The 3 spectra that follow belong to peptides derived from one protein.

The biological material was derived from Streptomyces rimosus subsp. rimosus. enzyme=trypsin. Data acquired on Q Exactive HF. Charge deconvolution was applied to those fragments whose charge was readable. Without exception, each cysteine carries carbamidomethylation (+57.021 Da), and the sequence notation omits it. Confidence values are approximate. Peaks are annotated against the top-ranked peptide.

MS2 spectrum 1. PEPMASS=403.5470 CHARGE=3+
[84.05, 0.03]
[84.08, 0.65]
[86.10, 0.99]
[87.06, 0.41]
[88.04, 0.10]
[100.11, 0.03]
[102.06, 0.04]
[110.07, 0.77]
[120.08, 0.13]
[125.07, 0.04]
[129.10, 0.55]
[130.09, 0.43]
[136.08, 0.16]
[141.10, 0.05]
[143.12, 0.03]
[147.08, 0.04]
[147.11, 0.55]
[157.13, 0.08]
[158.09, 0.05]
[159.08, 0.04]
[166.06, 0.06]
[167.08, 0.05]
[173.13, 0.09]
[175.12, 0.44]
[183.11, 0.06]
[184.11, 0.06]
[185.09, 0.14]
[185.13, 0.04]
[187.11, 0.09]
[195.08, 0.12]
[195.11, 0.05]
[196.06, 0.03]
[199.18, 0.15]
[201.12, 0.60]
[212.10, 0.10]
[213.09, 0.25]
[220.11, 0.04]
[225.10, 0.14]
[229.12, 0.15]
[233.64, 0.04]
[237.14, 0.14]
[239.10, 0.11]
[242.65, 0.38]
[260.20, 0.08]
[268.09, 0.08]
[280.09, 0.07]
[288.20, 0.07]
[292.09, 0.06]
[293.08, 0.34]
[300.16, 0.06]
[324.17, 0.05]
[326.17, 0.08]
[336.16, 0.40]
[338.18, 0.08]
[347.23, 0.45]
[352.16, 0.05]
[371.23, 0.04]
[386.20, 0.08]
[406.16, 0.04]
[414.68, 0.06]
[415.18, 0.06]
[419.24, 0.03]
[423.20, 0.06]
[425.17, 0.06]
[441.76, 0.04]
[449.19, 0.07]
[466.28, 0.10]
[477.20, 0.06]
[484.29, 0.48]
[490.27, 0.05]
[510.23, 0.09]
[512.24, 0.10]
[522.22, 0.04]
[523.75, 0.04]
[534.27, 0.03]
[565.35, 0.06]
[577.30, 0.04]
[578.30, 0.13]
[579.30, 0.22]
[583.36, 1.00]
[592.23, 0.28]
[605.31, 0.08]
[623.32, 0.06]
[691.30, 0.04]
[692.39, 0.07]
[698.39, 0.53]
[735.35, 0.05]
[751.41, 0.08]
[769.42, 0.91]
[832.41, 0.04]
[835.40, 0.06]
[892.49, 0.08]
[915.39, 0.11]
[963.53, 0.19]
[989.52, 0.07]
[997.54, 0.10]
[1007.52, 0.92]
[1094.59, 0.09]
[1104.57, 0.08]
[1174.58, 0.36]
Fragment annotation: 147.11 y1 +K, 260.20 y2 +L, 347.23 y3 +S, 484.29 y4 +H, 242.65 y4++, 583.36 y5 +V, 698.39 y6 +D, 769.42 y7 +A, 441.76 y8++ +L, 997.54 y9 +D, 1094.59 y10 +P, 212.10 b2 +NP, 129.10 y1-H2O, 130.09 y1-NH3, 466.28 y4-H2O, 233.64 y4-H2O++, 565.35 y5-H2O, 751.41 y7-H2O, 490.27 y9-H2O++, 195.08 b2-NH3, 87.06 a1, 184.11 a2, 157.13 internal LA-CO, 173.13 internal SL-CO, 183.11 internal SL-H2O, 185.09 internal PD-CO, 185.13 internal LA, 201.12 internal SL, 213.09 internal PD, 225.10 internal HS, 229.12 internal DL, 237.14 internal VH, 300.16 internal DLA, 324.17 internal VHS, 326.17 internal PDL, 338.18 internal HSL, 352.16 internal DVH, 415.18 internal DLAD, 423.20 internal ADVH, 512.24 internal PDLAD, 84.08 imm K-NH3, 86.10 imm L/I, 88.04 imm D, 110.07 imm H
Proposed peptide: NPDLADVHSLK (confidence 99%)

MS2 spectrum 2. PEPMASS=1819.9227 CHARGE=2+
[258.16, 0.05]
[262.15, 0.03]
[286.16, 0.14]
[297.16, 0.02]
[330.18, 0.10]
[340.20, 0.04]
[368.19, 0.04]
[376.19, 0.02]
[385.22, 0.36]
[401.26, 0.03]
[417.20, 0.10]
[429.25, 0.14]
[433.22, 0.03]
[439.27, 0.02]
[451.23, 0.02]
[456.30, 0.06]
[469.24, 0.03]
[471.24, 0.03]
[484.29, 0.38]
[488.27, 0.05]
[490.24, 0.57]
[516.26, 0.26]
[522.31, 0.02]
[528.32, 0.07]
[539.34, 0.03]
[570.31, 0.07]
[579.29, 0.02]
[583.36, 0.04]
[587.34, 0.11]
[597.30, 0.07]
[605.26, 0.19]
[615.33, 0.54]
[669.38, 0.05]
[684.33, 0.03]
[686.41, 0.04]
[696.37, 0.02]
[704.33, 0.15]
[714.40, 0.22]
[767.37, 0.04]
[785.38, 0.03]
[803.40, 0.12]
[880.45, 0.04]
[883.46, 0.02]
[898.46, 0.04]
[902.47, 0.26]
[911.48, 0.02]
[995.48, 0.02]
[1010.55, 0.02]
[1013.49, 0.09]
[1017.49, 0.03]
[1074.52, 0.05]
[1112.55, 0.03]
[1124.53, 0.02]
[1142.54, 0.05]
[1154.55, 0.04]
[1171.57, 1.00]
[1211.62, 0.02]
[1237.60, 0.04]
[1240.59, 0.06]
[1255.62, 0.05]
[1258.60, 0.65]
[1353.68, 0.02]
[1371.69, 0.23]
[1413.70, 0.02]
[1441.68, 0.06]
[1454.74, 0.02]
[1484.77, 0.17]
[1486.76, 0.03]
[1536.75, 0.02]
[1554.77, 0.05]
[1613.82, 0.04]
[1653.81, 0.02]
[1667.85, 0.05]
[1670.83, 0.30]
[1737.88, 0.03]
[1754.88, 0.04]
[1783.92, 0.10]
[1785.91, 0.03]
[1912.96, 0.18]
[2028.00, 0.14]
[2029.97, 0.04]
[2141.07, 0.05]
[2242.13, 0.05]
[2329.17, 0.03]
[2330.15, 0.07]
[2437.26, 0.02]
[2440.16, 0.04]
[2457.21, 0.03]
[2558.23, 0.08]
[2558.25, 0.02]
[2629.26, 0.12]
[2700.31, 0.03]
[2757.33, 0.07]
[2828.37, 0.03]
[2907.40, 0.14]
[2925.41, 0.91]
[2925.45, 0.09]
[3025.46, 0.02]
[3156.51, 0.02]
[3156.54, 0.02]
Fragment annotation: 262.15 y2 +SR, 376.19 y3 +N, 433.22 y4 +G, 490.24 y5 +G, 605.26 y6 +D, 704.33 y7 +V, 803.40 y8 +V, 902.47 y9 +V, 1017.49 y10 +D, 1074.52 y11 +G, 1171.57 y12 +P, 1258.60 y13 +S, 1371.69 y14 +L, 1484.77 y15 +L, 1613.82 y16 +E, 1670.83 y17 +G, 1783.92 y18 +L, 1912.96 y19 +E, 2028.00 y20 +D, 2141.07 y21 +I, 2242.13 y22 +T, 2329.17 y23 +S, 2457.21 y24 +Q, 2558.25 y25 +T, 2828.37 y29, 2925.45 y30 +P, 385.22 b3 +VVW, 484.29 b4 +V, 615.33 b5 +M, 714.40 b6 +V, 1010.55 b10, 1154.55 y12-NH3, 1240.59 y13-H2O, 1353.68 y14-H2O, 1653.81 y17-NH3, 883.46 y18-H2O++, 1112.55 y22-H2O++, 456.30 a4, 587.34 a5, 686.41 a6, 258.16 internal VW-CO, 286.16 internal VW, 297.16 internal PAGA, 330.18 internal VMV, 368.19 internal PAGAA, 417.20 internal WVM, 469.24 internal PAGAAT, 471.24 internal IDEL, 516.26 internal VWVM
Proposed peptide: VVWVMVPAGAATQSTIDELGELLSPGDVVVDGGNSR (confidence 98%)

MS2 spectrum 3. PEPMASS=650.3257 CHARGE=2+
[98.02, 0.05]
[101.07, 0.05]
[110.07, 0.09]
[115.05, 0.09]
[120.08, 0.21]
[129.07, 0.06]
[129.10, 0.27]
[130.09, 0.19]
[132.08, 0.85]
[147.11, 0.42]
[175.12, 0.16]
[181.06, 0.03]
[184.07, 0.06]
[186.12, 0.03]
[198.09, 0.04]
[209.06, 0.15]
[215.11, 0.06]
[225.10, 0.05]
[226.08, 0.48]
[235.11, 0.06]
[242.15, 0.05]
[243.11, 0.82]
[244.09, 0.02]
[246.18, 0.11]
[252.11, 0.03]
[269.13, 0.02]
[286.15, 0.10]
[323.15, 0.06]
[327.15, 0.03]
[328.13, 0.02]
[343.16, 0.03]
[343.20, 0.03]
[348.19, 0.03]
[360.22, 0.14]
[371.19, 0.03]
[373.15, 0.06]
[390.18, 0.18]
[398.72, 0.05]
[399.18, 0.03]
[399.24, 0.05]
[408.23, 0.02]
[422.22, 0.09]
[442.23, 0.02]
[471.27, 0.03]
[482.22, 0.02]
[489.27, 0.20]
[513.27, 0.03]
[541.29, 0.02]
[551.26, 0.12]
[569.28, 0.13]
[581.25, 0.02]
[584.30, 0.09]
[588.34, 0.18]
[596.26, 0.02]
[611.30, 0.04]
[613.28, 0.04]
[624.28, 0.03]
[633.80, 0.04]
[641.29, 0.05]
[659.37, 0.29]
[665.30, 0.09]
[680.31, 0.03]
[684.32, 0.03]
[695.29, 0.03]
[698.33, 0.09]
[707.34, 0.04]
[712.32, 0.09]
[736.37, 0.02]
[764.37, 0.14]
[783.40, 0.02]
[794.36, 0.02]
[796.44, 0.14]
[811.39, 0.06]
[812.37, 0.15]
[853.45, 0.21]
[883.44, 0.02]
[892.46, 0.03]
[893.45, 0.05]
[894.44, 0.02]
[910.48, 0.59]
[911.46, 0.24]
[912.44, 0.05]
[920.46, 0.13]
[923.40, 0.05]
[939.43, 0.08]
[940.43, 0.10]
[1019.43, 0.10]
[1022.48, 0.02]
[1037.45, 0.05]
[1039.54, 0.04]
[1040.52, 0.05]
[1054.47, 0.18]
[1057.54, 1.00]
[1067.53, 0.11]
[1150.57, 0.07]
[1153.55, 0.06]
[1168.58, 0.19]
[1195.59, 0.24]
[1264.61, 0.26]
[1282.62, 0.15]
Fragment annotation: 147.11 y1 +K, 246.18 y2 +V, 360.22 y3 +N, 489.27 y4 +E, 588.34 y5 +V, 659.37 y6 +A, 796.44 y7 +H, 398.72 y7++, 853.45 y8 +G, 910.48 y9 +G, 1057.54 y10 +F, 243.11 b2 +NQ, 390.18 b3 +F, 712.32 b7, 811.39 b8 +V, 940.43 b9 +E, 1054.47 b10 +N, 1153.55 b11 +V, 129.10 y1-H2O, 130.09 y1-NH3, 343.20 y3-NH3, 892.46 y9-H2O, 893.45 y9-NH3, 1039.54 y10-H2O, 1040.52 y10-NH3, 1168.58 y11-NH3, 584.30 y11-H2O++, 225.10 b2-H2O, 226.08 b2-NH3, 373.15 b3-NH3, 695.29 b7-NH3, 794.36 b8-NH3, 923.40 b9-NH3, 1037.45 b10-NH3, 215.11 a2, 684.32 a7, 912.44 a9, 115.05 internal GG, 244.09 internal EN, 252.11 internal GGH, 323.15 internal GGHA, 343.16 internal VEN, 399.18 internal FGGH, 101.07 imm Q, 110.07 imm H, 120.08 imm F
Proposed peptide: NQFGGHAVENVK (confidence 99%)

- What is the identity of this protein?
  6-phosphogluconate dehydrogenase, decarboxylating (gnd, A0ABY3Z2N1).

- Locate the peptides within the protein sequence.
  NPDLADVHSLK (32-42), VVWVMVPAGAATQSTIDELGELLSPGDVVVDGGNSR (53-88), NQFGGHAVENVK (281-292).

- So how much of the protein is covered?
  Out of 293 residues, 59; that is 20%.